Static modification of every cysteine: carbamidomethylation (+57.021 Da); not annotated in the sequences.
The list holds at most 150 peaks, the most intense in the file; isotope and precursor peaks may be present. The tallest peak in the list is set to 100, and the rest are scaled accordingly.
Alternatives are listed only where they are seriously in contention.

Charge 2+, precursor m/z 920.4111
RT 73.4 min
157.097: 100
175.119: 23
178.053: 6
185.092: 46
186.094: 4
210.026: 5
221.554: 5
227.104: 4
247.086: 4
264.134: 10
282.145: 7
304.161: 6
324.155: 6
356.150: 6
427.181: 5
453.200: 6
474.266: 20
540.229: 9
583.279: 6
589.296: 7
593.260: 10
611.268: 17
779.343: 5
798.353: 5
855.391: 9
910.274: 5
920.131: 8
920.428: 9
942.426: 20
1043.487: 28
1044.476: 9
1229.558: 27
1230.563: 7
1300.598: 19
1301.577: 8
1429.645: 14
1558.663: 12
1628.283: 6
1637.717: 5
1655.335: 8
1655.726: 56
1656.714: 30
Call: SPPEEAWTSHEDAVER [99%]
PTMs: none; Chemical formula: C78H114N22O30; Monoisotopic mass: 1838.8071 Da; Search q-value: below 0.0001; Source protein: Uncharacterized protein (LtaPh_1912651, A0A640KEC3); Order not fixed by the main ion series: S1-P2, H10-E11, A13-V14
Annotation: 157.097 [a2] | 175.119 [y1] | 185.092 [b2] | 186.094 [b2 M+1] | 227.104 [int PE] | 264.134 [b3-H2O] | 282.145 [b3] | 304.161 [y2] | 324.155 [int PPE] | 427.181 [int PEEA] | 453.200 [int PPEE] | 474.266 [y4] | 540.229 [b5] | 589.296 [y5] | 593.260 [b6-H2O] | 611.268 [b6] | 779.343 [b7-H2O] | 855.391 [y7] | 942.426 [y8] | 1043.487 [y9] | 1229.558 [y10] | 1230.563 [y10 M+1] | 1300.598 [y11] | 1429.645 [y12] | 1558.663 [y13] | 1637.717 [y14-H2O] | 1655.726 [y14]

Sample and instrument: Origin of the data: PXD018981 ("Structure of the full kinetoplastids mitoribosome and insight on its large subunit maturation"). Organisms in this study: Leishmania tarentolae and Trypanosoma cruzi cruzi. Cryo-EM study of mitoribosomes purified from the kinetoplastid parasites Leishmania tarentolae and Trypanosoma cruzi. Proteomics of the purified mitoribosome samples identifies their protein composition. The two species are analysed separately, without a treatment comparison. Digestion of the proteins employed trypsin. The mass spectrometer used was Q Exactive, with HCD as the fragmentation method.